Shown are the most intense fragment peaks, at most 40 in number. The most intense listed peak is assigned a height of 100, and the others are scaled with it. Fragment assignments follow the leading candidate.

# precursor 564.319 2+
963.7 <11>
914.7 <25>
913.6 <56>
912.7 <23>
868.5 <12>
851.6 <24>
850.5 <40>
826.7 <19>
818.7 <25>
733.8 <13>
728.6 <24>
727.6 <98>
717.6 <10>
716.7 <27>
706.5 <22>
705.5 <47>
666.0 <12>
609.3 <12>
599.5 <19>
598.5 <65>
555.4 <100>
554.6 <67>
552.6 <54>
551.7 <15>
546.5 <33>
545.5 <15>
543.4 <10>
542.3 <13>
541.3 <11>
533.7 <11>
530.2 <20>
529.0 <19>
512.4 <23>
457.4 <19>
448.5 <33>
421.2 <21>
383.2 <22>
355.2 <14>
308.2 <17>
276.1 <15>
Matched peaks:
y5: 598.5
y6 +E: 727.6
y7 +V: 826.7
y8 +S: 913.6
y8 2+: 457.4
b5: 530.2
b8 +PQI: 868.5
b4-H2O: 383.2
b5-H2O: 512.4
b6-H2O: 609.3
b8-H2O: 850.5
b9-H2O: 963.7
precursor-H2O 2+: 555.4
y5 isotope: 599.5
y6 isotope: 728.6
b8-H2O isotope: 851.6
y8 isotope: 914.7
Leading candidate: VDSVEPQIIK, high, 99%
Molecular formula: C50H86N12O17; Calculated mass: 1126.6234 Da; Cleavages seen: 5 of 9; From protein: Pyruvate kinase (pyk, A0AAE2JT26); Peptide ends: one end was not made by the enzyme; Residues whose order the peaks leave open: V1-D2, P6-I8, I9-K10

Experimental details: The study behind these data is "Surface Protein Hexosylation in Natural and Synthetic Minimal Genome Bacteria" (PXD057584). Species in the dataset: Mycoplasmoides genitalium G37 and Mycoplasma mycoides subsp. capri str. GM12. Sample details: strain: JCVI-Syn3A; material: membrane-enriched cell fraction; genotype: synthetic minimal genome; medium: SP4 medium with 3 mg/mL maltose; time: stationary phase; extract: trypsin/Lys-C digest, C18 cleanup. Proteins were cut into peptides with trypsin. The instrument used was LTQ Orbitrap Velos Pro. Expect fragment mass errors of up to 0.5 m/z.